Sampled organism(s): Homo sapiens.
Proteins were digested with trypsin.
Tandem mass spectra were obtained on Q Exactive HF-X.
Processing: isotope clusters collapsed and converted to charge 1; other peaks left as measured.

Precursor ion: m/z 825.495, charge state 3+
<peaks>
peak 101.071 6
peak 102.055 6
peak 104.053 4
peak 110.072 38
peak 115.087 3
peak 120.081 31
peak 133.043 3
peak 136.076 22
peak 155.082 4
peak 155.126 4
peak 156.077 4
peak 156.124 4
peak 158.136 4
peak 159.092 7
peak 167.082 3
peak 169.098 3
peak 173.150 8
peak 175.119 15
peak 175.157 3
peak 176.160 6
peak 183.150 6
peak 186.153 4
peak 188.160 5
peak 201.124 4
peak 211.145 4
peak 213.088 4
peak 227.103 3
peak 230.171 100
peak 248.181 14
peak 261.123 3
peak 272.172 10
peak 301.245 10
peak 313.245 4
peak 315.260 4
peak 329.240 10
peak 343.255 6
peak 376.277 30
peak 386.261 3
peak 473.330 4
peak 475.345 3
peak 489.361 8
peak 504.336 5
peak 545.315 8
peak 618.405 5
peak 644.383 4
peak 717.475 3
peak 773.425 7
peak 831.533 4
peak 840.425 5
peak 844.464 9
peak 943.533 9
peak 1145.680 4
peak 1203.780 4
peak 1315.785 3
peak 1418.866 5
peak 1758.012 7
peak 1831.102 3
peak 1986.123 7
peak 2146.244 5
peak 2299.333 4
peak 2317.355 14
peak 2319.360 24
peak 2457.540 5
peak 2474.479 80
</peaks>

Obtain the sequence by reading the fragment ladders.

The precursor at m/z 825.495, charge 3+, has a neutral mass of 2473.463 Da.

y ladder (C-terminus first), start = water + proton (19.018):
y1 376.277: +357.259 = K(+229.16)
y2 489.361: +113.084 = L/I
y3 618.405: +129.044 = E
y4 717.475: +99.070 = V
y6 1203.780: +486.305 = a gap that could be E + K(+229.16)
y8 1418.866: +215.086 = a gap that could be N + T, or Q + S
y ion 1831.102: +412.236 = a gap (residues unknown)
y ion 2146.244: +315.142 = a gap (residues unknown)
Step from the final y ion to the whole peptide (MH+): 328.23 = V with the terminal +229.16

Reading the b ions from the N-terminus, with a proton (1.007) as the start:
b1 329.240: +328.233 = V with the terminal +229.16
b3 545.315: +216.075 = a gap that could be D + T, or E + S
b4 644.383: +99.068 = V
b5 773.425: +129.042 = E
b6 844.464: +71.039 = A
b7 943.533: +99.069 = V
b ion 1758.012: +814.479 = a gap (residues unknown)
b ion 1986.123: +228.111 = a gap that could be D + L/I, or E + V, or M + P
Last b -> MH+ - H2O (whole peptide): 470.34 = a gap that could be K(+229.16) + L/I

The complement of y 1418.866 lies 113.08 from b 943.533: L/I

That gives [TMT6plex]-V<216.075>VEAVL<215.086><486.305>VELK[TMT6plex]; these steps do not settle the rest. L stands for leucine or isoleucine, which have the same mass.

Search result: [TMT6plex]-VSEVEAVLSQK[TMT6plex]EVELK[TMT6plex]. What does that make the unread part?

216.075: SE, 216.075 by calculation
215.086: SQ, 215.091 by calculation
486.305: K[TMT6plex]E, 486.300 by calculation
Calculated mass 2473.461 Da; observed 2473.463 Da.

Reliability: firm
Fragment assignments:
230.171,intact tag
2474.479,parent
376.277,y1
329.240,b1
301.245,a1
844.464,b6
943.533,b7
489.361,y2
545.315,b3
1758.012,b12
773.425,b5
1986.123,b14
102.055,immonium E
101.071,immonium Q
1418.866,y8
618.405,y3
2146.244,y15
1203.780,y6
644.383,b4
717.475,y4
1831.102,y12